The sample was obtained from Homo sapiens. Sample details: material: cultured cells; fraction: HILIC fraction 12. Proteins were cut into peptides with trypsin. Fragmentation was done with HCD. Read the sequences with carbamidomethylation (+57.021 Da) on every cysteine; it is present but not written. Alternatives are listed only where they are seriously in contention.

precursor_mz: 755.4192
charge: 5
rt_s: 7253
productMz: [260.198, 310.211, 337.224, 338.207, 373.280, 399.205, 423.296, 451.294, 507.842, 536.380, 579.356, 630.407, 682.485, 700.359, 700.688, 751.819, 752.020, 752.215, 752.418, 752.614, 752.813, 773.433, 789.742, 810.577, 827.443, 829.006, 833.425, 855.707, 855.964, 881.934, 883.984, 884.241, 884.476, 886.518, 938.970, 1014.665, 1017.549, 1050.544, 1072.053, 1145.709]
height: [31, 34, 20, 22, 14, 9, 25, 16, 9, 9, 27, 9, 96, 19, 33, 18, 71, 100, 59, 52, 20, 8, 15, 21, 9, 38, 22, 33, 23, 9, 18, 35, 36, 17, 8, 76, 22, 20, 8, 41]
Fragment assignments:
260.198 y2
310.211 internal-PLV
337.224 b3-H2O
338.207 b3-NH3
373.280 y3
399.205 internal-PGLM
423.296 internal-PLVL
451.294 b4-NH3
507.842 y9^2
536.380 internal-PLVLL
579.356 b5-H2O
682.485 y6
751.819 p-H2O^5
752.020 p-NH3^5
752.215 p-NH3^5 iso1
752.418 p-NH3^5 iso2
752.614 p-NH3^5 iso3
773.433 y20^3
810.577 y7
829.006 y15^2
886.518 y16^2
1014.665 y9
1017.549 y18^2
1050.544 b17-NH3^2
1145.709 y10
Ranked matches:
1) QIILEKEETEELKRFDDPGLMLMGFKPLVLLK, 90%
Molecular formula: C173H286N40O49S2
Calculated mass: 3772.0559 Da
Precursor error: +1.0 ppm
Share of listed intensity explained: 74%
Cleavages seen: 10 of 31
Source protein: X-ray repair cross-complementing protein 6 (XRCC6, P12956)
Protein's organism: Homo sapiens
Measured neutral mass: 3772.060 Da